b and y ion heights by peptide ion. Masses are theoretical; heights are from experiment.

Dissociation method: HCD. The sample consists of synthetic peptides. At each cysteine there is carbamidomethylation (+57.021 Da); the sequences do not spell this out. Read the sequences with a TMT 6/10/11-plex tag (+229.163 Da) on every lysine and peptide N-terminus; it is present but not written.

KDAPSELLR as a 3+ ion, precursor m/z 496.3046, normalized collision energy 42
175.119 609 y1+
288.203 50 y2+
294.218 60 b1++
351.731 999 b2++
357.711 10 y6++
387.250 220 b3++
401.287 170 y3+
435.776 60 b4++
479.292 240 b5++
530.330 210 y4+
543.813 519 b6++
600.355 80 b7++
617.362 90 y5+
656.897 30 b8++
702.455 50 b2+
714.414 160 y6+
773.492 20 b3+
785.452 340 y7+
900.479 60 y8+
1086.620 20 b6+

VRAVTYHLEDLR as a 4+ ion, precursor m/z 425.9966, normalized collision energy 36
175.119 230 y1+
243.174 40 b2++
278.692 20 b3++
288.203 999 y2+
323.182 10 y5++
328.226 40 b4++
329.239 40 b1+
352.877 40 b7+++
378.750 280 b5++
391.711 50 y6++
403.230 140 y3+
460.282 500 b6++
471.928 40 b10+++
528.811 240 b7++
532.273 300 y4+
585.353 10 b8++
645.357 260 y5+
655.445 10 b4+
756.493 130 b5+
782.416 40 y6+
919.556 190 b6+

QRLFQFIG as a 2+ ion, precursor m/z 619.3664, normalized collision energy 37
189.123 170 y2+
336.192 30 y3+
358.229 70 b1+
387.745 120 b4++
451.774 999 b5++
514.330 70 b2+
525.308 769 b6++
581.850 240 b7++
627.414 50 b3+
774.482 150 b4+
880.504 50 y7+
902.541 400 b5+
1049.609 260 b6+

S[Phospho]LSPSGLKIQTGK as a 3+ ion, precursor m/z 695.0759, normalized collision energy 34
376.276 270 y1+
397.169 500 b1+
433.297 220 y2+
510.253 30 b2+
534.345 300 y3+
566.876 270 y6++
597.285 90 b3+
623.418 90 y7++
651.929 220 y8++
654.870 350 b8++
711.412 200 b9++
743.971 999 y10++
775.488 210 y5+
787.488 460 y11++
844.030 380 y12++

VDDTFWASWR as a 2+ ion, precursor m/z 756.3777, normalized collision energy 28
175.119 300 y1+
329.239 240 b1+
444.266 460 b2+
448.230 80 y3+
519.267 70 y4+
559.292 999 b3+
660.340 130 b4+
705.347 80 y5+
807.409 230 b5+
953.463 789 y7+
993.488 170 b6+
1064.525 240 b7+
1068.490 350 y8+
1151.557 210 b8+
1183.517 280 y9+
1337.636 120 b9+

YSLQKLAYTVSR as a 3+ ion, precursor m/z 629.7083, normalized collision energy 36
175.119 999 y1+
393.234 428 b1+
462.267 143 y4+
480.266 285 b2+
539.837 856 b5++
583.858 143 y8++
593.350 143 b3+
596.379 714 b6++
625.330 285 y5+
631.897 999 b7++
647.888 143 y9++
696.367 428 y6+
704.430 285 y10++
713.429 571 b8++
721.408 143 b4+
747.946 571 y11++
763.953 714 b9++
809.452 285 y7+
813.487 285 b10++
857.003 571 b11++

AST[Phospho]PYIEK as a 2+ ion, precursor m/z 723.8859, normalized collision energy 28
301.207 140 b1+
376.276 200 y1+
388.239 90 b2+
505.318 120 y2+
569.253 230 b3+
618.402 70 y3+
781.466 20 y4+
829.369 20 b5+
878.518 999 y5+
942.453 20 b6+
1071.496 30 b7+